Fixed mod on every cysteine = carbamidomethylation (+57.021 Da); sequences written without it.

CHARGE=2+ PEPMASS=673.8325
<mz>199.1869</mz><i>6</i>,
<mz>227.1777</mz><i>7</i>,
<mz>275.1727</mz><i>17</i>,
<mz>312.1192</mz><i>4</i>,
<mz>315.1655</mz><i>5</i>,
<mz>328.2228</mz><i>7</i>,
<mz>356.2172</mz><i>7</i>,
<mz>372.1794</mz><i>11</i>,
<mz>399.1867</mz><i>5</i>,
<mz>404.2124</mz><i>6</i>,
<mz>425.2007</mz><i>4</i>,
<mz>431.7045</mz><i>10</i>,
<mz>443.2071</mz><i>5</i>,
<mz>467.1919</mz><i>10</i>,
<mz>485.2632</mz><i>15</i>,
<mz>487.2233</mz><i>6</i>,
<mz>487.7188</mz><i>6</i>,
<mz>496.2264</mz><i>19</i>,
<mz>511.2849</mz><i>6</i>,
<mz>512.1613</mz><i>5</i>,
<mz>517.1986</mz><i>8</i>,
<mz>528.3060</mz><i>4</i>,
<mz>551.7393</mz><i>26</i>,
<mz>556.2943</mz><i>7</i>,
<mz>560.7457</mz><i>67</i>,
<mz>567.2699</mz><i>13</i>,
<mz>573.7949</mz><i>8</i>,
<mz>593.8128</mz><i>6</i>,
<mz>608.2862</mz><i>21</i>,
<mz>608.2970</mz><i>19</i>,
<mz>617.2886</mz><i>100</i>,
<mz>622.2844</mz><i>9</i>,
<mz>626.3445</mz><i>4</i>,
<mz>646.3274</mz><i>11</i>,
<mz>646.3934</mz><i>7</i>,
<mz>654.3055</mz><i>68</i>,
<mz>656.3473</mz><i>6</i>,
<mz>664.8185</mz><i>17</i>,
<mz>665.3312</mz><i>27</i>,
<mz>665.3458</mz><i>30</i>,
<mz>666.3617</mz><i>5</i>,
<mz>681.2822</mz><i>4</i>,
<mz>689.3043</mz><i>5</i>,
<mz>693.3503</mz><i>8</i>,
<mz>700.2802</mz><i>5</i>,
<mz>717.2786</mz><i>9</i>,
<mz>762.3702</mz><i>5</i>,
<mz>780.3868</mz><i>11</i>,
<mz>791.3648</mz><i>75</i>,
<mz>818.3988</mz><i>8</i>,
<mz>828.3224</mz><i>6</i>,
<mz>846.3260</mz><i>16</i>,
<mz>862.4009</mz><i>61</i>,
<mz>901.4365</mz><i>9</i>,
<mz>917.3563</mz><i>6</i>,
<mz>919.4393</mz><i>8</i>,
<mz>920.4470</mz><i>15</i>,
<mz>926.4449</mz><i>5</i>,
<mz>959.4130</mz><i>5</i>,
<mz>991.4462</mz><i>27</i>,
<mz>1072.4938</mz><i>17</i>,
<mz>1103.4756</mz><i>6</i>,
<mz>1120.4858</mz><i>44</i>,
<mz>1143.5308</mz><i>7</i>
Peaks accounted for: 275.1727 (y_3) | 404.2124 (y_4) | 567.2699 (y_5) | 654.3055 (y_6) | 791.3648 (y_7) | 862.4009 (y_8) | 431.7045 (y_8++) | 991.4462 (y_9) | 496.2264 (y_9++) | 1120.4858 (y_10) | 560.7457 (y_10++) | 617.2886 (y_11++) | 227.1777 (b_2) | 356.2172 (b_3) | 485.2632 (b_4) | 556.2943 (b_5) | 693.3503 (b_6) | 780.3868 (b_7) | 1072.4938 (b_9) | 1143.5308 (b_10) | 487.2233 (y_9-H2O++) | 487.7188 (y_9-NH3++) | 551.7393 (y_10-H2O++) | 608.2862 (y_11-H2O++) | 762.3702 (b_7-H2O) | 328.2228 (a_3) | 664.8185 (precursor-H2O++) | 517.1986 (int. HSYE)
Candidate: LLEEAHSYEAGK (confidence 0.99)
Calculated monoisotopic mass: 1345.6514 Da
Error: -0.7 ppm
Matched intensity: 69%
Order not shown by the fragments: G11-K12

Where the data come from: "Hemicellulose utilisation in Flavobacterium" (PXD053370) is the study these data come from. Sample origin: Flavobacterium sp. F52. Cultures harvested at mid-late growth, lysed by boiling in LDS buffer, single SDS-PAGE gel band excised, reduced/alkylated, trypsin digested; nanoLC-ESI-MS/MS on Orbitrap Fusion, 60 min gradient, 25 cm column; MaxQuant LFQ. Sample conditions: strain: DSM2064 (UW101); material: whole cells; medium: minimal A medium with glucose. Protease for the digest: trypsin. Acquisition was done on Orbitrap Fusion.